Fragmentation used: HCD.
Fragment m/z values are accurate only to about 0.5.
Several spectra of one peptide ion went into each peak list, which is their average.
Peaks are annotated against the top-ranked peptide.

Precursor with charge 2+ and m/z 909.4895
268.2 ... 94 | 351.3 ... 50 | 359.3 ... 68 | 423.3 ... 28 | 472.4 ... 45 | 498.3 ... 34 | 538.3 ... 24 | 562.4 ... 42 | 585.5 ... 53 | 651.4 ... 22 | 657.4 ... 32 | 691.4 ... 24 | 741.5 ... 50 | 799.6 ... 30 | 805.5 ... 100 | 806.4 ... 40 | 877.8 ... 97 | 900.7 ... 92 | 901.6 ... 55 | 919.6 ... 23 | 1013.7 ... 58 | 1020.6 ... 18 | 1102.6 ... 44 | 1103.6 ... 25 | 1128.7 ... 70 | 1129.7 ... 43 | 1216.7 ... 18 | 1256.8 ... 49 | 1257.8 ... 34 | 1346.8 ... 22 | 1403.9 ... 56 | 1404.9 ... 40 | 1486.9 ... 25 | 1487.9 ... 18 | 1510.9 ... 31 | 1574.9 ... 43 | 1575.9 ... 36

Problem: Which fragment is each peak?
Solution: y3+ = 359.3 | y4+ = 472.4 | y5+ = 585.5 | y7+ = 799.6 | y9+ = 1013.7 | y10+ = 1128.7 | y11+ = 1256.8 | y12+ = 1403.9 | b3+ = 268.2 | b5+ = 562.4 | b7+ = 805.5 | b12+ = 1346.8 | b14+ = 1574.9 | b10-H2O+ = 1102.6 | b11-NH3+ = 1216.7 | b7+ isotope = 806.4 | y10+ isotope = 1129.7 | y11+ isotope = 1257.8 | y12+ isotope = 1404.9 | b14+ isotope = 1575.9

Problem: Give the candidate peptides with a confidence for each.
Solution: PGIM[Oxidation]FQDITTLLLDPK
P(correct): 0.99

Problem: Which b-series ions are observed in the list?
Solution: b3, b5, b7, b12 and b14.